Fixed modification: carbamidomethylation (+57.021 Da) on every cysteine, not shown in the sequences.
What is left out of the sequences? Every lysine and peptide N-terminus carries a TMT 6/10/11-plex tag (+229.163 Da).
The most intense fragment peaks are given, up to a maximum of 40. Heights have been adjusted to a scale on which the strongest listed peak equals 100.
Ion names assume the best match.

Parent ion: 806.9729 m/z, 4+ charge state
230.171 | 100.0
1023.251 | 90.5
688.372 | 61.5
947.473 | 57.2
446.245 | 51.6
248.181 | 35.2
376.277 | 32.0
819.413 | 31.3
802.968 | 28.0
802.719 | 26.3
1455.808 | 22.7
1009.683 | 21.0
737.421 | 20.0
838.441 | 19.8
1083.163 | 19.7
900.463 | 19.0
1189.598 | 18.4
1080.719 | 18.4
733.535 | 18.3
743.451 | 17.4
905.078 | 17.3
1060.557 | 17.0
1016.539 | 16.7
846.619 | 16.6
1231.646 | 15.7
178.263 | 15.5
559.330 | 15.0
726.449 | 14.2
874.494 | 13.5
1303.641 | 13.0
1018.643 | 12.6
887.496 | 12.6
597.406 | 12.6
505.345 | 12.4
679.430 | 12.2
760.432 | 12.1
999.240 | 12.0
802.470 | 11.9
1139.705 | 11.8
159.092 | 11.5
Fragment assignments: 376.277 = y1, 733.535 = y2, 846.619 = y3, 1009.683 = y4, 505.345 = y4++, 1080.719 = y5, 597.406 = y6++, 726.449 = y8++, 905.078 = y9++, 1018.643 = y11++, 679.430 = y11+++, 1083.163 = y12++, 1139.705 = y13++, 446.245 = b2, 559.330 = b3, 688.372 = b4, 819.413 = b5, 947.473 = b6, 1060.557 = b7, 1189.598 = b8, 1303.641 = b9, 887.496 = b11++, 1016.539 = b13++, 802.470 = p-H2O++++, 802.719 = p-NH3++++, 230.171 = tag ion, 802.968 = p-NH3++++ isotope
Potential peptides: {"TDLEMQIENLKEELAYLKK": 0.99}
PTMs: only the fixed ones
Chemical formula: C134[13C]16H250N28[15N]4O42S
Precursor mass error: +2.3 ppm
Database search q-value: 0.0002
Protein: Keratin, type I cytoskeletal 19 (LOC100759756, G3I8F7)
Residues: 201-219
Organism: Cricetulus griseus
Precursor neutral mass: 3223.862 Da
Residues the ladder does not order: T1-D2

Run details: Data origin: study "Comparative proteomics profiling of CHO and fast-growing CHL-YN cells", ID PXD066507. The sample derives from Cricetulus griseus. Recorded for this sample: tmt channels: CHO-K1-IgG cells, CHL-YN-IgG cells, lung tissue (triplicates); fraction: 12. The protease here was trypsin. MS instrument: Orbitrap Fusion Lumos | fragmentation: HCD.